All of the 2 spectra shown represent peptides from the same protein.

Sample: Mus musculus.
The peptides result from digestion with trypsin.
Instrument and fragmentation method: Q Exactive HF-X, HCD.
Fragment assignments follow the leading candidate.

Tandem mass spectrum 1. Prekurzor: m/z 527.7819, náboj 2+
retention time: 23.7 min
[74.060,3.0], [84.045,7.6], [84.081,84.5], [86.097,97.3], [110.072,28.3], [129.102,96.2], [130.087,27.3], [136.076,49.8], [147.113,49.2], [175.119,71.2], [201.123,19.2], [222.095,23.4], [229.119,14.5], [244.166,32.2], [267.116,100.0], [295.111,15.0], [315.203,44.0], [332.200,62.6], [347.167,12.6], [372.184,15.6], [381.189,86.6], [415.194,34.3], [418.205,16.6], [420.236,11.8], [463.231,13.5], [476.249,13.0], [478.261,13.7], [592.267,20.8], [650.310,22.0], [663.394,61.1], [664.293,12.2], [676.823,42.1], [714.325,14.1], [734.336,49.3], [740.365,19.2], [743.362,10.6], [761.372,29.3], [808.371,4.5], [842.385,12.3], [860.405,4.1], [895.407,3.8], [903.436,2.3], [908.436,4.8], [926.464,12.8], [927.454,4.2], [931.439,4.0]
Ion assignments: 84.045 is imm(E-H2O), 84.081 is imm(K-NH3), 129.102 is y1-H2O, 130.087 is y1-NH3, 136.076 is imm(Y), 147.113 is y1, 201.123 is y2-NH3, 315.203 is y3, 478.261 is y4, 740.365 is b6, 908.436 is b8, 926.464 is y8
Peptide call: KGEYVYPAK
Match confidence: almost certain, 98%
Alternatives: n/a

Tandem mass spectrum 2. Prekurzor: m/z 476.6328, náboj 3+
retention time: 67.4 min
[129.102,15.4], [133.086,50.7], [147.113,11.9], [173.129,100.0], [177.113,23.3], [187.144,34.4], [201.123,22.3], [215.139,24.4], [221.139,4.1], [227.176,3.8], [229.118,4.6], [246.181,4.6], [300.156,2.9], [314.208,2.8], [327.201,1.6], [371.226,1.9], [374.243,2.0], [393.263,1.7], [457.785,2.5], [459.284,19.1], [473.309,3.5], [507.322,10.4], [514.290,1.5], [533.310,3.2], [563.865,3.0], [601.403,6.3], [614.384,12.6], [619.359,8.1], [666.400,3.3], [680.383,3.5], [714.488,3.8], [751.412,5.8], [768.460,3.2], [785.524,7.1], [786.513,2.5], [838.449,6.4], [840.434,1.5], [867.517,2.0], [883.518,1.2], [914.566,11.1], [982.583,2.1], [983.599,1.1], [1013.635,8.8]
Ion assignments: 129.102 is y1-H2O, 147.113 is y1, 173.129 is y3++, 187.144 is internal TL-CO, 201.123 is b2, 215.139 is internal TL, 229.118 is internal VE, 246.181 is y2, 300.156 is internal VEA, 314.208 is internal VTL, 327.201 is internal QVV, 393.263 is y7++, 457.785 is y8++, 473.309 is y4, 507.322 is y9++, 563.865 is y10++, 601.403 is y5, 614.384 is y11++, 714.488 is y6, 785.524 is y7, 914.566 is y8, 1013.635 is y9
Peptide call: TVTLVEAIKQVVK
Match confidence: almost certain, 99%
Alternatives: n/a

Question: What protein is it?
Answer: Putative helicase MOV-10 (Mov10, P23249).

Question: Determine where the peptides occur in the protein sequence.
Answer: TVTLVEAIKQVVK (532-544), KGEYVYPAK (603-611).

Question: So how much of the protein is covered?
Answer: 22 of 1004 residues; coverage 2%.